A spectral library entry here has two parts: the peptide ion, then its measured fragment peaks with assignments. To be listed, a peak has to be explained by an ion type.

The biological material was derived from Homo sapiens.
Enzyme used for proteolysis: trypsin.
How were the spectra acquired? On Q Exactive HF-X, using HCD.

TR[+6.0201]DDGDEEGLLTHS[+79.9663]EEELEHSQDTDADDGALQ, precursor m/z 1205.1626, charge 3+
260.16	93	y2
379.20	28	b3
494.23	100	b4
666.28	42	b6
757.85	18	b14-H3PO4^2
924.37	28	b8
1000.40	26	b17^2
1072.47	18	b19-H3PO4^2
1094.49	34	b10
1121.46	17	b19^2
1141.01	19	b20-H3PO4^2
1172.50	36	prec-H3PO4^3
1207.55	34	b11
1306.06	25	b23-H3PO4^2
1308.60	28	b12
1355.04	18	b23^2
1414.11	27	b25-H3PO4^2
1507.12	18	b27-H3PO4^2
1556.12	19	b27^2
1564.64	22	b28-H3PO4^2
1593.15	17	b29-H3PO4^2
1628.67	41	b30-H3PO4^2
1677.66	25	b30^2
1685.21	22	b31-H3PO4^2
Conf.: 95%

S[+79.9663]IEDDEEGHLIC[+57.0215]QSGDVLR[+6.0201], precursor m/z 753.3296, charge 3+
245.08	8	int ED
253.09	23	a2
312.16	25	b3-H3PO4
393.29	24	y3
427.18	8	b4-H3PO4
470.73	9	y8^2
497.69	13	b9-H3PO4^2
565.34	27	y5
652.37	61	y6
680.86	17	y12^2
720.67	10	prec-H3PO4^3
745.38	17	y13^2
763.41	10	y7-NH3
780.43	30	y7
800.90	10	y14-H2O^2
809.90	15	y14^2
867.42	33	y15^2
915.92	9	y16-H2O^2
923.43	8	y8-NH3
924.93	59	y16^2
940.46	100	y8
980.45	39	y17-H2O^2
989.45	60	y17^2
994.38	12	b9-H3PO4
1053.55	63	y9
1107.47	17	b10-H3PO4
1166.63	42	y10
1360.72	7	y12
Conf.: 99%